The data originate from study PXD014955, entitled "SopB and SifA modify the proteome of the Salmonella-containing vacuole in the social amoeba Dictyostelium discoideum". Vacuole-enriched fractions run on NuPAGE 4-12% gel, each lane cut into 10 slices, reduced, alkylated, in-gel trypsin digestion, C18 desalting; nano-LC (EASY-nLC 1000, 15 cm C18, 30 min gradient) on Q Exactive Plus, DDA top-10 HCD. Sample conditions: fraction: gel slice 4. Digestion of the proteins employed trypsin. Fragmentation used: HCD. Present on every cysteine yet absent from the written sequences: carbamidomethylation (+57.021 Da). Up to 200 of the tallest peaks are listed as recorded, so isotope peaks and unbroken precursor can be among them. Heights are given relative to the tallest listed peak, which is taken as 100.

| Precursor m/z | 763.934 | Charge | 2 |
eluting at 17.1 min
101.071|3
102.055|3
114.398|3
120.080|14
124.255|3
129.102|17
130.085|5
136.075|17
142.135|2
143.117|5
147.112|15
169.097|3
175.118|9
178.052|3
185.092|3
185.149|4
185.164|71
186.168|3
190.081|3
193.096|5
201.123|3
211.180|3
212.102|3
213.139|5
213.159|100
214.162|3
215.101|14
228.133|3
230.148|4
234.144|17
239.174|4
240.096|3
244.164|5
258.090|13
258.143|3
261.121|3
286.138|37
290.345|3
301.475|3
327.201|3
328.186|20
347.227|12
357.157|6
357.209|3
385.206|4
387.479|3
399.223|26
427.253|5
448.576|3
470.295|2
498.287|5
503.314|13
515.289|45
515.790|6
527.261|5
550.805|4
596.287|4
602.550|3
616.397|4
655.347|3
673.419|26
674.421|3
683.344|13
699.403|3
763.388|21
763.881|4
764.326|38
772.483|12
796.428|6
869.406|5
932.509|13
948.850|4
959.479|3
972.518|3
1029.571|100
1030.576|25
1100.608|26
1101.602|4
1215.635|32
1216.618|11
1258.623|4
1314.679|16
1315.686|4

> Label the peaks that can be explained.
147.11 is y1 | 234.14 is y2 | 347.23 is y3 | 503.31 is y5 | 616.40 is y6 | 673.42 is y7 | 772.48 is y8 | 932.51 is y9 | 1029.57 is y10 | 515.29 is y10++ | 1100.61 is y11 | 550.81 is y11++ | 1215.64 is y12 | 213.16 is b2 | 427.25 is b4 | 498.29 is b5 | 129.10 is y1-H2O | 130.09 is y1-NH3 | 185.16 is a2 | 470.30 is a5 | 169.10 is int. AP | 201.12 is int. IS | 215.10 is int. VD | 228.13 is int. GLG | 258.09 is int. PC | 286.14 is int. VDA | 327.20 is int. VGLG | 328.19 is int. LVD | 357.16 is int. PCV | 357.21 is int. GVIS | 399.22 is int. LVDA | 527.26 is int. PCVGL | 186.17 is a2 iso1 | 214.16 is b2 iso1 | 515.79 is y10++ iso1 | 674.42 is y7 iso1 | 1030.58 is y10 iso1 | 1101.60 is y11 iso1

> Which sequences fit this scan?
VLVDAPCVGLGVISK
Reliability: firm

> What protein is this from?
NOL1/NOP2/Sun family protein (nol1, Q54TL4, Dictyostelium discoideum), residues 431 to 445.

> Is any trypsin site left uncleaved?
No site was missed.